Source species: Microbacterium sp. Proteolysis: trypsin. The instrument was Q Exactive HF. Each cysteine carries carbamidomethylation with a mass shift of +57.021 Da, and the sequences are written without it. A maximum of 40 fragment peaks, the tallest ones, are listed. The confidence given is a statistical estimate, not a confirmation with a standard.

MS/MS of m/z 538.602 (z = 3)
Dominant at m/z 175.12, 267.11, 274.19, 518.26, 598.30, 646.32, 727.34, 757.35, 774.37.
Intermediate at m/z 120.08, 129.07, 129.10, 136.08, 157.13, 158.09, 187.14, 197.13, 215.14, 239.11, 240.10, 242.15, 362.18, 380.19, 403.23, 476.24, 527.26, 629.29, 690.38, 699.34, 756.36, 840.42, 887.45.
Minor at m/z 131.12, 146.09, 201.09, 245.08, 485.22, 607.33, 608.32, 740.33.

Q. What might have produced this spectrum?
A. HEIFAELQQDEVR (very strong)

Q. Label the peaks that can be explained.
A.
y1	175.12
y2	274.19
y3	403.23
y4	518.26
y5	646.32
y6	774.37
y7	887.45
b2	267.11
b3	380.19
b4	527.26
b5	598.30
b6	727.34
b7	840.42
y1-NH3	158.09
y5-NH3	629.29
y6-H2O	756.36
y6-NH3	757.35
b3-H2O	362.18
a2	239.11
a6	699.34
internal AE	201.09
internal LQ	242.15
internal DE	245.08
imm. F	120.08

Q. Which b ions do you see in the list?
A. b2, b3, b4, b5, b6 and b7.

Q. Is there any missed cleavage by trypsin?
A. None present.